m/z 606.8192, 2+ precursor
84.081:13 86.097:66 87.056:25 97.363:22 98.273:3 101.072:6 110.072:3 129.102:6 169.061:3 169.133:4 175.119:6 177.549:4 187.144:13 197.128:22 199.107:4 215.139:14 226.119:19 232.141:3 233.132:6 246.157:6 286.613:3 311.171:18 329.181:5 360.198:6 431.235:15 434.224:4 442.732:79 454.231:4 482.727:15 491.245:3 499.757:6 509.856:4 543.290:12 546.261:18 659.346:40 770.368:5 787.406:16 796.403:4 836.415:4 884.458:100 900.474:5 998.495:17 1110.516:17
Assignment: LTNPQLDAQGR
Assignment confidence: 99%
Mods: none; Monoisotopic mass: 1211.6258 Da; Error: -1.6 ppm; Share of listed intensity explained: 78%; Bond coverage: 9 of 10; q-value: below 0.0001; From protein: Translocation and assembly module TamB C-terminal domain-containing protein (Pden_2678, A1B5H1); Position in protein: 685-695; Protein's organism: Paracoccus denitrificans
Identified fragments: 175.119 [y1+], 232.141 [y2+], 360.198 [y3+], 431.235 [y4+], 546.261 [y5+], 659.346 [y6+], 787.406 [y7+], 884.458 [y8+], 442.732 [y8++], 998.495 [y9+], 499.757 [y9++], 215.139 [b2+], 329.181 [b3+], 491.245 [y9-NH3++], 197.128 [b2-H2O+], 311.171 [b3-H2O+], 836.415 [b8-NH3+], 187.144 [a2+], 226.119 [internal-PQ], 454.231 [internal-PQLD], 86.097 [immonium L/I], 87.056 [immonium N], 101.072 [immonium Q]

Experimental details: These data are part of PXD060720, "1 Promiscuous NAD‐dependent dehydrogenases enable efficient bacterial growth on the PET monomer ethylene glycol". Source species: Paracoccus denitrificans SD1. Recorded for this sample: material: cells. The digesting enzyme was trypsin. Spectra from Orbitrap Exploris 480, fragmentation method HCD.